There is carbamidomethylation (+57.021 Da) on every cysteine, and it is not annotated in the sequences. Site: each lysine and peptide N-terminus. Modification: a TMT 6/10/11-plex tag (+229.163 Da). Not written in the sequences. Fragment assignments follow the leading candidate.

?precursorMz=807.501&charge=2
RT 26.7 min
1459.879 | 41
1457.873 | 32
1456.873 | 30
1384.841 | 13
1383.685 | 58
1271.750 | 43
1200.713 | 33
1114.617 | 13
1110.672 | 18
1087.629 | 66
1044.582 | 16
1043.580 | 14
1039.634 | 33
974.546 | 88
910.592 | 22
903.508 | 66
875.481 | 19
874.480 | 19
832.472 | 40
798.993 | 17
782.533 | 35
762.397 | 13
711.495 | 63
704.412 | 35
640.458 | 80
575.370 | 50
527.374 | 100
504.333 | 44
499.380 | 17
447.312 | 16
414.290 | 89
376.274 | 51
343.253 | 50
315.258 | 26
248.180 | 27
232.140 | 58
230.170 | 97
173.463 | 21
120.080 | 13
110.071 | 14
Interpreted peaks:
- y1 +K, 376.274
- y2 +A, 447.312
- y3 +G, 504.333
- y4 +A, 575.370
- y5 +E, 704.412
- y6 +Q, 832.472
- y7 +A, 903.508
- y8 +A, 974.546
- y9 +L, 1087.629
- y10 +I, 1200.713
- y11 +A, 1271.750
- b1 +L, 343.253
- b2 +A, 414.290
- b3 +I, 527.374
- b4 +L, 640.458
- b5 +A, 711.495
- b6 +A, 782.533
- b7 +Q, 910.592
- b8 +E, 1039.634
- b9 +A, 1110.672
- a1, 315.258
- a3, 499.380
- parent-NH3^2+, 798.993
- intact tag, 230.170
Potential peptides: {"LAILAAQEAGAK": "99%"}
PTMs: only the fixed ones
Formula: C67[13C]8H130N16[15N]2O20
Bonds covered: 11 of 11
Organism: Chaetomium thermophilum
Precursor neutral mass: 1612.987 Da
Order not shown by the fragments: none

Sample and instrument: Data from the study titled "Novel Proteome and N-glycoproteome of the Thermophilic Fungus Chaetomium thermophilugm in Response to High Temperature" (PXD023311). Origin (species): Thermochaetoides thermophila. Recorded for this sample: strain: CGMCC 3.17990; material: mycelium; medium: CCM medium; time: 3 days growth; temperature: 30, 50 and 55 °C mixed in one TMT set; fraction: 16. Digestion enzyme: trypsin. MS2 spectra: HCD, acquired on Q Exactive Plus.